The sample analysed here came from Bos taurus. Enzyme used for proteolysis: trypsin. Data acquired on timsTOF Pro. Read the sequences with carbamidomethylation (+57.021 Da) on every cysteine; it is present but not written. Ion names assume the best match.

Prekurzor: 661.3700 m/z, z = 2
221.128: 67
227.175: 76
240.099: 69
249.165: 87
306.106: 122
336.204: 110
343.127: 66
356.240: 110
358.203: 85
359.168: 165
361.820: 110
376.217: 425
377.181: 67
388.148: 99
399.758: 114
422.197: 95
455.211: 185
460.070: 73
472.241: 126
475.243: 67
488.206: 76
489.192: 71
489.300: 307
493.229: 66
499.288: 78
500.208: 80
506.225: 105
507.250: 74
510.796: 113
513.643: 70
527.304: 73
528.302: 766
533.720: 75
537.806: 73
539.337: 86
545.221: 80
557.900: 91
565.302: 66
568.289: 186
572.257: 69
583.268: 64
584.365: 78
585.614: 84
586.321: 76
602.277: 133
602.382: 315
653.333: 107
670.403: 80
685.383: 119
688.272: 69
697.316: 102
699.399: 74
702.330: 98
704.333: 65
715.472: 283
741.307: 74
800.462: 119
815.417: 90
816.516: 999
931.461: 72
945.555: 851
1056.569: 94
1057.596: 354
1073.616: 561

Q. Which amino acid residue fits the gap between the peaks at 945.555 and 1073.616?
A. The two peaks differ by 128.061; this matches glutamine (Q), residue mass 128.059.

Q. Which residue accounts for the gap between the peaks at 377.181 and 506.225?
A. Difference 129.044, in line with glutamate (E) (residue mass 129.043).

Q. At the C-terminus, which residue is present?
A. Residue: lysine (K).

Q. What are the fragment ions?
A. y3 +QTK 376.217, y4 +L 489.300, y5 +L 602.382, y6 +L 715.472, y7 +T 816.516, y8 +E 945.555, y9 +Q 1073.616, b3 +TFQ 377.181, b4 +E 506.225, y3-H2O 358.203, y7-H2O 2+ 399.758, y9-H2O 2+ 528.302, b3-H2O 359.168, b4-H2O 488.206, b4-NH3 489.192, b7-H2O 815.417, b9-H2O 1056.569, a2 221.128, internal LL 227.175, internal QETL 472.241

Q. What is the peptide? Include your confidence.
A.
- TFQETLLLQTK	99%

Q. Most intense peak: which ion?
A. Identity of m/z 816.516: y7 - the last 7 residues (TLLLQTK), charge 1+.

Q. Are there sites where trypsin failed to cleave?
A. No missed sites.

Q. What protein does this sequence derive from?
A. Oocyte-secreted protein 1 (OOSP1, Q2Q0J1), residues 87 to 97.